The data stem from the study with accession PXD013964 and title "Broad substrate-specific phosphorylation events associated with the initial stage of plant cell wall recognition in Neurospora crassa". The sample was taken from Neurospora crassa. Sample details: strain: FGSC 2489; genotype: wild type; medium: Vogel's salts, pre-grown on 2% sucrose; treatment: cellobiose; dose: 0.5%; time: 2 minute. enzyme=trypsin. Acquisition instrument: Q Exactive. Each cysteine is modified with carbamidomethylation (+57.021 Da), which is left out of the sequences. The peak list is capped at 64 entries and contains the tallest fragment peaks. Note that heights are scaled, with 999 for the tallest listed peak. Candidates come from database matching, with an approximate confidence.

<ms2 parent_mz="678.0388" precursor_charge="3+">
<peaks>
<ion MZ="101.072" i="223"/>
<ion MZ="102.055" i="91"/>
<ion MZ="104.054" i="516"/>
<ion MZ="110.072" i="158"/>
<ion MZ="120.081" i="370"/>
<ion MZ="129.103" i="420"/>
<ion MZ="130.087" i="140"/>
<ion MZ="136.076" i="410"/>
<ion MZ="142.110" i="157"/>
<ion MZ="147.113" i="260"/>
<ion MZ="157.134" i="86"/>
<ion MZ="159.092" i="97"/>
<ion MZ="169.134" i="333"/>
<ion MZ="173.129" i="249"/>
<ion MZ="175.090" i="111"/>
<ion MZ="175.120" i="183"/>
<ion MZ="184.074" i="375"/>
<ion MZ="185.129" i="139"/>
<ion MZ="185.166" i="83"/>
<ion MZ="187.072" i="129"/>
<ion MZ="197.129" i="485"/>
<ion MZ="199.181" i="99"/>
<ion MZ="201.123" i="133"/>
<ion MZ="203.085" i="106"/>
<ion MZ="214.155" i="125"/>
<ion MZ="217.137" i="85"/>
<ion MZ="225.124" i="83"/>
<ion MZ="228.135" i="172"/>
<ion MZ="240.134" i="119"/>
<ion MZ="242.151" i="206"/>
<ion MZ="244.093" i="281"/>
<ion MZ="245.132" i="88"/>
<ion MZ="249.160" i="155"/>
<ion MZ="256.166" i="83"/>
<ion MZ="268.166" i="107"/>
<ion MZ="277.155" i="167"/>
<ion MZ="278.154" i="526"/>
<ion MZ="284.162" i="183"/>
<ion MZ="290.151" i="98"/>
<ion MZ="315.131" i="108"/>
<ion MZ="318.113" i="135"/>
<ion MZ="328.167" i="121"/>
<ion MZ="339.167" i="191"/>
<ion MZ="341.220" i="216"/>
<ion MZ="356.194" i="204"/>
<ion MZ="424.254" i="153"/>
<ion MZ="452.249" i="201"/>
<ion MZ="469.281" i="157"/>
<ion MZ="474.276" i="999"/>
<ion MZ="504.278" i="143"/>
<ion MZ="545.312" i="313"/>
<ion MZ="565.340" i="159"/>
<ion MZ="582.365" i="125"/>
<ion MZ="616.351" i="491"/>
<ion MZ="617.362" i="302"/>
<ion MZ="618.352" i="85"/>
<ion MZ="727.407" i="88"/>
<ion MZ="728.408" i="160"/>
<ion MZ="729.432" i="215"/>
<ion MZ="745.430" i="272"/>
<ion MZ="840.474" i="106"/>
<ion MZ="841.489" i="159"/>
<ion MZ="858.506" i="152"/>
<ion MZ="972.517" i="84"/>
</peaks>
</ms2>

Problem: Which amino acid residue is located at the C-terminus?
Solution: Lysine [K].

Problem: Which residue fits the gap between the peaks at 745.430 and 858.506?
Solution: The spacing comes out at 113.076. That corresponds to leucine or isoleucine (L/I), residue mass 113.084.

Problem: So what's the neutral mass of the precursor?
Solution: M = (m/z − 1.00728) × 3 = 2031.095 Da.

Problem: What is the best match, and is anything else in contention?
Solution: {"QLNILYIMADQLAAPVMK": "99%"}

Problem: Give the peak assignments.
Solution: a1 = 101.072; immonium M = 104.054; y1-H2O = 129.103; y1-NH3 = 130.087; immonium Y = 136.076; y1 = 147.113; internal LA-CO = 157.134; internal PV-CO = 169.134; internal MA-CO = 175.090; internal LA = 185.129; internal AD = 187.072; internal PV = 197.129; internal MA = 203.085; a2 = 214.155; internal IM-CO = 217.137; b2-NH3 = 225.124; internal LN = 228.135; internal AAP = 240.134; b2 = 242.151; internal DQ = 244.093; internal IM = 245.132; internal LY-CO = 249.160; internal LAA = 256.166; internal APV = 268.166; internal LY = 277.155; y2 = 278.154; internal ADQ = 315.131; internal MAD = 318.113; b3-NH3 = 339.167; internal LNI = 341.220; b3 = 356.194; b4-NH3 = 452.249; b4 = 469.281; y4 = 474.276; y5 = 545.312; b5-NH3 = 565.340; b5 = 582.365; y6 = 616.351; b6-H2O = 727.407; b6-NH3 = 728.408; y7 = 729.432; b6 = 745.430; y8-NH3 = 840.474; b7-NH3 = 841.489; b7 = 858.506; y9 = 972.517

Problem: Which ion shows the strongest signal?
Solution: m/z: 474.276 | Ion: y4 | Description: the last 4 residues (PVMK), charge 1+